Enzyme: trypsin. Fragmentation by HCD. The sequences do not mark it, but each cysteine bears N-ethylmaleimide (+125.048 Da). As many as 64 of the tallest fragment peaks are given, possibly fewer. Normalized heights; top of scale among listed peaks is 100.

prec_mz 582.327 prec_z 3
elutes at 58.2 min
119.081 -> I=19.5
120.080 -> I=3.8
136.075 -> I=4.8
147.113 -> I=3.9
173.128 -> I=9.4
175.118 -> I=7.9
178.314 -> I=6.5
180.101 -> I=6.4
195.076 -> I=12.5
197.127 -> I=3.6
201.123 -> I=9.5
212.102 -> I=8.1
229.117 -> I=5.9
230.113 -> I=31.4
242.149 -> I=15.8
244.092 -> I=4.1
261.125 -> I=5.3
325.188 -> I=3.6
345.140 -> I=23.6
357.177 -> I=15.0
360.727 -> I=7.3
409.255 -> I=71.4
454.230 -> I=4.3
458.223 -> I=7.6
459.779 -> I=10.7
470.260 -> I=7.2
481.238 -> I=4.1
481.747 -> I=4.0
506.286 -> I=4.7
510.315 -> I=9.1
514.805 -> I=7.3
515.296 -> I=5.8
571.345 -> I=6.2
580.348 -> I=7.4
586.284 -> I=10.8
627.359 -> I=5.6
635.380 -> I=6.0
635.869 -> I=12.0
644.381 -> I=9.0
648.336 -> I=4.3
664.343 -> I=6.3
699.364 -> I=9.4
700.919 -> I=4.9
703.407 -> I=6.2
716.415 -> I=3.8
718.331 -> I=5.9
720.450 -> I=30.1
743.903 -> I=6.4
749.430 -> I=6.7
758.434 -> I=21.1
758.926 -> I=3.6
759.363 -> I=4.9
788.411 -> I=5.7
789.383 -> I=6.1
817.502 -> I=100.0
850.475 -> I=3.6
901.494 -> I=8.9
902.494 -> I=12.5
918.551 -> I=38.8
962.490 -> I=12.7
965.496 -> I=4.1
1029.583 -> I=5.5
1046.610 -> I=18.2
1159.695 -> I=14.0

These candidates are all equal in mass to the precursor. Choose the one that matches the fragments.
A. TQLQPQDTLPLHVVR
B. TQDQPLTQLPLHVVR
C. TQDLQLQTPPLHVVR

Answer C: TQDLQLQTPPLHVVR.

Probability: 99%
What each peak is:
ion	m/z
y_1	175.12
internal DL-28	201.12
b_2-18	212.10
internal DL	229.12
b_2	230.11
internal LQ	242.15
internal QD	244.09
b_3	345.14
internal QDL	357.18
y_6(2+)	360.73
y_7(2+)	409.26
b_4	458.22
y_8(2+)	459.78
internal DLQL	470.26
y_4	510.32
y_9-18(2+)	514.81
y_9-17(2+)	515.30
y_10-18(2+)	571.35
y_10(2+)	580.35
b_5	586.28
y_11-18(2+)	635.38
y_11-17(2+)	635.87
y_11(2+)	644.38
b_6	699.36
y_12(2+)	700.92
y_6	720.45
y_13-18(2+)	749.43
y_13(2+)	758.43
y_7	817.50
y_8	918.55
y_9-17	1029.58
y_9	1046.61
y_10	1159.70